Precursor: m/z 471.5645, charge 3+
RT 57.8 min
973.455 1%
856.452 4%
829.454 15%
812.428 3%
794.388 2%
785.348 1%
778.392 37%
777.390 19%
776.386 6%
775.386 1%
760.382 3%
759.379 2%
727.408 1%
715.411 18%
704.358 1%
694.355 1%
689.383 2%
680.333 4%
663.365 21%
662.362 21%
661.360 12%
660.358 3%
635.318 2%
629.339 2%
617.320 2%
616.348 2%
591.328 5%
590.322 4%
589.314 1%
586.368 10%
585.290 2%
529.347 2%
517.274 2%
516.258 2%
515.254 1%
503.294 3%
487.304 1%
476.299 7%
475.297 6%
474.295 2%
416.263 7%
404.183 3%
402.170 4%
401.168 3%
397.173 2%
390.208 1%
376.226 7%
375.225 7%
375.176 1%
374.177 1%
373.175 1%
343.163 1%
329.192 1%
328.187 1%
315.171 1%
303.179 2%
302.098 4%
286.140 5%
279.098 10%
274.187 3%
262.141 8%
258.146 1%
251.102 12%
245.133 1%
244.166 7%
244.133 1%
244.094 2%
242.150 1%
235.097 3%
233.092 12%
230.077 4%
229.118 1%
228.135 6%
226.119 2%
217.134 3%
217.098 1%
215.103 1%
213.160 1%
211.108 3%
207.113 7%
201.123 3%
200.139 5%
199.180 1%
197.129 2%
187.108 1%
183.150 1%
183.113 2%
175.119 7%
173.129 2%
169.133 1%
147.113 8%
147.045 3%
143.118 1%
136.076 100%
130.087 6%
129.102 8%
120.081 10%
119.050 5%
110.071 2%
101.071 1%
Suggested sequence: DGAHSQLSDIDVR (prob. 55%); alternatively something else (prob. 45%)
Neutral mass: 1411.672 Da
Fragment ions: y1 +R at 175.119; y2 +V at 274.187; y5 +DID at 617.320; y6 +S at 704.358; y10^2 at 585.290; b3 +DGA at 244.094; immonium Q at 101.071; immonium H at 110.071

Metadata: Peptides were generated by digestion with trypsin. Ions fragmented via HCD.